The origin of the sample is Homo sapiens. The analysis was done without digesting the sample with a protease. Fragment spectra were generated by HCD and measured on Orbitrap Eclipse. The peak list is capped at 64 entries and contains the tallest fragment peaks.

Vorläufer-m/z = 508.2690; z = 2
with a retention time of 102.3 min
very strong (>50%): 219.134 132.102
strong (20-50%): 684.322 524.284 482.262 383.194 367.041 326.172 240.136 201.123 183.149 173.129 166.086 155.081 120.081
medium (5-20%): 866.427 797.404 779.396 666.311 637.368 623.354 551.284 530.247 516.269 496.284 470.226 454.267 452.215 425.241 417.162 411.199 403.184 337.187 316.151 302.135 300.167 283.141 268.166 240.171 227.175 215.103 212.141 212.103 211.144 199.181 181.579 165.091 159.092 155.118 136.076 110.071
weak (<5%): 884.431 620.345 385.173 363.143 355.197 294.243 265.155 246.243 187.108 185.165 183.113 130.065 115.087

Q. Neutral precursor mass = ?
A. A neutral mass of 1014.523 Da follows from (m/z − 1.00728) × 2.

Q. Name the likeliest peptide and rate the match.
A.
1) GPIDVSDLSL, very high

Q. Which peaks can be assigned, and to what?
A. 132.102 [y1], 155.081 [b2], 183.149 [int(PI-CO)], 187.108 [int(VS)], 201.123 [y2-H2O], 211.144 [int(PI)], 215.103 [int(DV)], 219.134 [y2], 240.171 [a3], 268.166 [b3], 302.135 [int(DVS)], 316.151 [int(SDL)], 326.172 [int(PID)], 355.197 [a4], 383.194 [b4], 403.184 [int(SDLS)], 417.162 [int(DVSD)], 425.241 [int(PIDV)], 454.267 [a5], 482.262 [b5], 516.269 [y5-H2O], 551.284 [b6-H2O], 666.311 [b7-H2O], 684.322 [b7], 779.396 [b8-H2O], 797.404 [b8], 866.427 [b9-H2O], 884.431 [b9]